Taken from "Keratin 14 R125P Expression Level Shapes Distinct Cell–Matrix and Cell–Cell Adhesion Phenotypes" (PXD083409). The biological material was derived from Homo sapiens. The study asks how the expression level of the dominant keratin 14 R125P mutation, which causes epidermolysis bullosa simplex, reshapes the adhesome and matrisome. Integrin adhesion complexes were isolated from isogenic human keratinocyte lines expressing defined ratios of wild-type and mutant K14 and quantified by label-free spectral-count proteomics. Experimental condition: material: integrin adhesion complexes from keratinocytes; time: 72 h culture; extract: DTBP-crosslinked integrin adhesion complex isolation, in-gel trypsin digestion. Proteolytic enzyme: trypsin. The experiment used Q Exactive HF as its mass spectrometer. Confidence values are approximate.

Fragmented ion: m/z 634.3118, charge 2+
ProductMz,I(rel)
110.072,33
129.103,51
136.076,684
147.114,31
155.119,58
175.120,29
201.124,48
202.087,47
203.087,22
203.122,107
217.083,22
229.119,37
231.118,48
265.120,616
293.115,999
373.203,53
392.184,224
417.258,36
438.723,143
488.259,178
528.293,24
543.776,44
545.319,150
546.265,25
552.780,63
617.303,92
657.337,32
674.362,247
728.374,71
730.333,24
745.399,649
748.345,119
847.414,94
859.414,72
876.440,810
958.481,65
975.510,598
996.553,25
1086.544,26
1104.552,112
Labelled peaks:
| m/z | ion |
|---|---|
| 147.114 | y1 |
| 417.258 | y3 |
| 545.319 | y4 |
| 674.362 | y5 |
| 745.399 | y6 |
| 373.203 | y6++ |
| 876.440 | y7 |
| 438.723 | y7++ |
| 975.510 | y8 |
| 488.259 | y8++ |
| 1104.552 | y9 |
| 552.780 | y9++ |
| 293.115 | b2 |
| 392.184 | b3 |
| 129.103 | y1-H2O |
| 528.293 | y4-NH3 |
| 657.337 | y5-NH3 |
| 728.374 | y6-NH3 |
| 859.414 | y7-NH3 |
| 958.481 | y8-NH3 |
| 1086.544 | y9-H2O |
| 543.776 | y9-H2O++ |
| 265.120 | a2 |
| 201.124 | EV-CO internal |
| 203.087 | MA internal |
| 203.122 | VM-CO internal |
| 229.119 | EV internal |
| 231.118 | VM internal |
| 136.076 | imm Y |
Sequences that fit:
1) YEVMAEQNRK (confidence 99%)
Mods: none
Formula: C53H86N16O18S
Theoretical neutral mass: 1266.6027 Da
Precursor error: +5.0 ppm
Cleavages seen: 8 of 9
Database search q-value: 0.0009
From protein: Keratin, type I cytoskeletal 19 (KRT19, P08727)
Species: Homo sapiens
Precursor neutral mass: 1266.609 Da